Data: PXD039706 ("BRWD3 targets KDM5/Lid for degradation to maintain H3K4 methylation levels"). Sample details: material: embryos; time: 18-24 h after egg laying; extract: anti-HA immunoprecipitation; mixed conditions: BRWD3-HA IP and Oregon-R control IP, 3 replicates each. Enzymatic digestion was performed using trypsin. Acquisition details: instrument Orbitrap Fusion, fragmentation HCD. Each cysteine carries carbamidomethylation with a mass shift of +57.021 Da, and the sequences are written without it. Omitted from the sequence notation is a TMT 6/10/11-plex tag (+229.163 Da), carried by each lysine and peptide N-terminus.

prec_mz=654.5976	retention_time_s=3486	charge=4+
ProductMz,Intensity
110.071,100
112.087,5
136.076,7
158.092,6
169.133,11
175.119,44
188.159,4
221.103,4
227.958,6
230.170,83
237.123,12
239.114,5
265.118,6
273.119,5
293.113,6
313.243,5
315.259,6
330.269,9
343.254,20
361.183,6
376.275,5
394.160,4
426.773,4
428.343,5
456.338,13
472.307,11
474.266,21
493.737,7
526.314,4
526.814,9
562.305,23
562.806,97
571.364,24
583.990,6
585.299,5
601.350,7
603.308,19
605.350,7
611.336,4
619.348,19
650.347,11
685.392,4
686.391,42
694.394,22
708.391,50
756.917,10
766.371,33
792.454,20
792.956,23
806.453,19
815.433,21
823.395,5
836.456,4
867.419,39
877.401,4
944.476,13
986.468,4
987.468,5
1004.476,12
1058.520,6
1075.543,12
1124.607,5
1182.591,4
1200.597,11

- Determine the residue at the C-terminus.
  Arginine (R).

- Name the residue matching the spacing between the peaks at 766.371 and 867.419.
  The interval measures 101.048 and matches threonine (T), residue mass 101.048.

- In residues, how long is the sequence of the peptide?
  Peptide length = 18 residues.

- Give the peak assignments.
  y1: 175.12
y3: 361.18
y4: 474.27
y5: 603.31
y6: 766.37
y7: 867.42
y8: 1004.48
y10: 1200.60
y12^2: 836.46
b1: 343.25
b2: 456.34
b3: 571.36
b4: 686.39
b5: 815.43
b6: 944.48
b7: 1058.52
b8^2: 708.39
b9^2: 756.92
b10^2: 806.45
y1-NH3: 158.09
y2-NH3: 273.12
y5-H2O: 585.30
y8-H2O: 986.47
y8-H2O^2: 493.74
y10-H2O: 1182.59
a1: 315.26
a2: 428.34
parent-NH3^4: 650.35
HT-H2O internal: 221.10
TY-CO internal: 237.12
HT internal: 239.11
TY internal: 265.12
YE internal: 293.11
TYE internal: 394.16
NK internal: 472.31
ENK internal: 601.35
immonium H: 110.07
immonium R-NH3: 112.09
immonium Y: 136.08
intact tag: 230.17

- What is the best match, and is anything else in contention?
  LIDDEENKPVHTYELADR (very high, 99%)

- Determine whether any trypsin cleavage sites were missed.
  The peptide contains none.

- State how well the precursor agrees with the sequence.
  -1.2 ppm, based on a calculated m/z of 654.5984.